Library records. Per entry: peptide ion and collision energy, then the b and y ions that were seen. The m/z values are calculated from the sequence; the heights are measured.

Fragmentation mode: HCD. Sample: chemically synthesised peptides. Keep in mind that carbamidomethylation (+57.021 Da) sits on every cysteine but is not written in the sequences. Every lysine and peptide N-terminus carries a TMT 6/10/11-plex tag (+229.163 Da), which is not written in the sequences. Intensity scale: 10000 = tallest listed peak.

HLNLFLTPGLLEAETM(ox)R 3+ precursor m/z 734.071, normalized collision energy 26
566.787 (10000) y_10++
427.758 (6001) b_5++
354.224 (5200) b_4++
1132.567 (4500) y_10
534.824 (3899) b_7++
484.300 (3501) b_6++
1068.640 (3301) b_7
752.324 (2500) y_6
854.509 (2400) b_5
707.440 (2100) b_4
617.311 (1801) y_11++
865.408 (1801) y_7
967.593 (1801) b_6
623.282 (1700) y_5
297.682 (1200) b_3++
611.861 (1200) b_9++
552.245 (1000) y_4
423.202 (700) y_3
594.356 (700) b_3
1035.514 (700) y_9
1233.614 (700) y_11
668.403 (400) b_10++
480.313 (300) b_2
583.350 (300) b_8++
724.945 (300) b_11++
789.466 (300) b_12++
978.492 (300) y_8
175.119 (200) y_1
367.229 (200) b_1
433.208 (200) y_7++
1346.698 (200) y_12
322.154 (100) y_2
824.985 (100) b_13++

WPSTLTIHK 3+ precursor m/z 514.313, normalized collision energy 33
513.335 (10000) y_2
257.171 (7798) y_2++
376.276 (5698) y_1
701.382 (3501) b_4
915.514 (3301) b_6
814.466 (2200) b_5
626.419 (2100) y_3
416.250 (2000) b_1
313.713 (1600) y_3++
727.466 (1600) y_4
563.345 (1200) y_8++
1028.598 (1100) b_7
364.237 (800) y_4++
600.334 (700) b_3
514.819 (600) y_7++
583.332 (400) b_8++
420.779 (300) y_5++
1125.683 (200) y_8
471.303 (100) y_6++
941.598 (100) y_6

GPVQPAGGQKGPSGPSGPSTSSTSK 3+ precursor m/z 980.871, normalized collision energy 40
611.371 (10000) b_4
483.313 (6299) b_3
287.192 (5898) b_1
376.276 (3101) y_1
463.308 (3101) y_2
738.419 (2800) y_5
1023.552 (2500) y_8
651.387 (2300) y_4
1080.573 (2300) y_9
564.355 (2000) y_3
839.467 (2000) y_6
1264.658 (1600) y_11
1081.576 (1500) y_19++
384.244 (1400) b_2
1021.563 (1400) b_9
1321.680 (1300) y_12
779.461 (1200) b_6
1024.555 (1200) y_17++
689.914 (1100) b_10++
718.425 (1100) b_11++
1562.786 (1100) y_15
1165.621 (1000) y_21++
1167.605 (1000) y_10
893.504 (900) b_8
1505.765 (900) y_14
836.483 (800) b_7
926.499 (800) y_7
810.467 (700) b_13++
838.978 (700) b_14++
708.424 (600) b_5
960.526 (500) y_16++
1408.712 (500) y_13
1378.821 (400) b_10
959.531 (300) b_17++
1435.842 (300) b_11
931.020 (200) b_16++
1051.573 (200) b_19++
1676.948 (200) b_14
632.833 (100) y_11++
766.951 (100) b_12++
1053.066 (100) y_18++

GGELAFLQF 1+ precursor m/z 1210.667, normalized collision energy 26
917.529 (10000) b_7
804.445 (8501) b_6
1045.588 (8198) b_8
657.377 (6699) b_5
586.340 (2900) b_4
473.256 (1899) b_3
287.192 (200) b_1
344.213 (200) b_2
554.297 (100) y_4
924.483 (100) y_8

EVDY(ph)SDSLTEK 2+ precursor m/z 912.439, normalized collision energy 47
359.213 (10000) b_1
573.308 (6099) b_3
376.276 (3701) y_1
458.281 (2100) b_2
505.318 (1400) y_2
606.366 (1200) y_3
1018.397 (700) b_6
806.482 (600) y_5
816.338 (500) b_4
719.450 (300) y_4
903.370 (100) b_5
1105.429 (100) b_7